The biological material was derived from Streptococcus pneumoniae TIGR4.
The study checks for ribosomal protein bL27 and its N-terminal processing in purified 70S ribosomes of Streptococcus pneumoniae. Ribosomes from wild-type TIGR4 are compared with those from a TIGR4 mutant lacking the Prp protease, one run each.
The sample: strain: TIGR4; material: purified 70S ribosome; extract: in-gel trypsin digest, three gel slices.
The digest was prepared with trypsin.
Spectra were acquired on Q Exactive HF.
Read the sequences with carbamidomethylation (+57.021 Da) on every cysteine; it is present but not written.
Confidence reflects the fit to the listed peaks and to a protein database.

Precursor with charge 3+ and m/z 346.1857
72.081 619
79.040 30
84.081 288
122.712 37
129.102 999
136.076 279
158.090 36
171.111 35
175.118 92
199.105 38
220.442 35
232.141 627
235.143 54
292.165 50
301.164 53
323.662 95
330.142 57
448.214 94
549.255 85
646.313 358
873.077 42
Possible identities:
1) VYKPTTN[Deamidated]GR [almost certain]
Formula: C45H73N13O15; Calculated mass: 1035.5349 Da; Precursor mass error: +0.3 ppm; Cleavages seen: 5 of 8; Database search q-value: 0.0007; From protein: Large ribosomal subunit protein uL2 (rplB, Q97SV2); Taxon: Streptococcus pneumoniae
Ions assigned:
72.08: Imm-V
84.08: Imm-K-NH3
136.08: Imm-Y
158.09: y1-NH3
171.11: int. PT-CO
175.12: y1
199.11: int. PT
232.14: y2
235.14: a2
292.17: int. YK
323.66: y6^2+
330.14: y3-NH3
448.21: y4
549.26: y5
646.31: y6